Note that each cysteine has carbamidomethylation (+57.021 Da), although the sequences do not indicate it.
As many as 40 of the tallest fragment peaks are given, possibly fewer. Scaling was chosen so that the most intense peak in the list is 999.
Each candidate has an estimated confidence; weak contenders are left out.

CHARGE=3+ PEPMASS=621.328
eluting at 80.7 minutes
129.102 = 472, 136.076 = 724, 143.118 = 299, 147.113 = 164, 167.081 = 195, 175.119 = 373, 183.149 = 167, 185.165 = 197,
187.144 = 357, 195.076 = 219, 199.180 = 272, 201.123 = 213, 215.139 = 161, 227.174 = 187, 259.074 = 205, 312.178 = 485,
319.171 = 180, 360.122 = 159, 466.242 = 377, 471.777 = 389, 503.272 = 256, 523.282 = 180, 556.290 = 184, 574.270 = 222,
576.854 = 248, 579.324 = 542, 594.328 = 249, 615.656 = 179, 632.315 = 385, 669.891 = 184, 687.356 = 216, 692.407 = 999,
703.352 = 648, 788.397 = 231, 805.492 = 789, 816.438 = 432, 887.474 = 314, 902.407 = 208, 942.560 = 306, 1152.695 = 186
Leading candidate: QM(+15.99)TM(+15.99)VSPLHLLLFGSR, 99%
Mods: oxidation on M2 and oxidation on M4
Elemental formula: C82H136N22O23S2
Monoisotopic mass: 1860.9590 Da
Bonds covered: 9 of 15
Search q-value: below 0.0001
Neutral mass: 1860.962 Da
Peak identities: y_1 (175.119); y_3 (319.171); y_4 (466.242); y_5 (579.324); y_6 (692.407); y_7 (805.492); y_8 (942.560); y_8++ (471.777); y_10 (1152.695); y_10++ (576.854); y_12++ (669.891); b_2-NH3 (259.074); b_3-NH3 (360.122); b_8-H2O (902.407); precursor-NH3+++ (615.656); LL-CO internal (199.180); LL internal (227.174)
Another precursor seems to contribute: AVCMLSNTTAIAEAWAR, 3+, precursor 622.31. Ions: y_4 (503.272); y_5 (632.315); y_6 (703.352); y_7 (816.438); y_8 (887.474)

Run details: The sample was sourced from Nasonia vitripennis. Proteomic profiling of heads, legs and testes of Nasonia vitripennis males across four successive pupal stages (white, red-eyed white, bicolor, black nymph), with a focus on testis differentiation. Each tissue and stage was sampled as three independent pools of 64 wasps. The peptides result from digestion with trypsin. Acquisition instrument: Q Exactive HF.